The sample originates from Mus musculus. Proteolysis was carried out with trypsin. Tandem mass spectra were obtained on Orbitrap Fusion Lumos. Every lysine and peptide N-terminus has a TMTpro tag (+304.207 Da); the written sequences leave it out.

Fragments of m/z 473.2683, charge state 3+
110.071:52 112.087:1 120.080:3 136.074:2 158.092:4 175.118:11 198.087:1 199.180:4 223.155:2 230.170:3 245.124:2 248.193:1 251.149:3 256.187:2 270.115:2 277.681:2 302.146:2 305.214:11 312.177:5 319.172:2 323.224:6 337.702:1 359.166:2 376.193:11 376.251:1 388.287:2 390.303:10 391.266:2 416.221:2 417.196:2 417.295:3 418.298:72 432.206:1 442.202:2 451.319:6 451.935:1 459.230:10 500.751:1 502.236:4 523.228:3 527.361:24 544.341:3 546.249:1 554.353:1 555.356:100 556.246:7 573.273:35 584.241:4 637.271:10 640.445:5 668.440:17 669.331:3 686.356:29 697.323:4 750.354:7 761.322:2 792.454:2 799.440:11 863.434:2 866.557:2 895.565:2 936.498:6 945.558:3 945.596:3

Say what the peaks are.
175.118 y1, 319.172 y3, 376.193 y4, 523.228 y5, 637.271 y6, 750.354 y7, 863.434 y8, 500.751 y9^2, 418.298 b1, 555.356 b2, 668.440 b3, 391.266 b4^2, 895.565 b5, 158.092 y1-NH3, 245.124 y2-NH3, 302.146 y3-NH3, 359.166 y4-NH3, 459.230 y5-CH4SO, 573.273 y6-CH4SO, 686.356 y7-CH4SO, 799.440 y8-CH4SO, 936.498 y9-CH4SO, 390.303 a1, 527.361 a2, 640.445 a3, 451.935 precursor-CH4SO^3, 223.155 int HL-CO, 251.149 int HL, 110.071 imm H, 112.087 imm R-NH3, 305.214 intact tag

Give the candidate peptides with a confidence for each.
LHLLNM[Oxidation]GGSR
Conf.: 0.99
Next best: none close

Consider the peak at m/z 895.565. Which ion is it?
It is b5 at m/z 895.565: the first 5 residues (LHLLN), charge 1+.

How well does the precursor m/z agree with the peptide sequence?
A theoretical m/z of 473.2683 puts the error at -0.1 ppm.

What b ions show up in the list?
b1, b2, b3, b4 and b5.

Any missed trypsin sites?
Count: 0.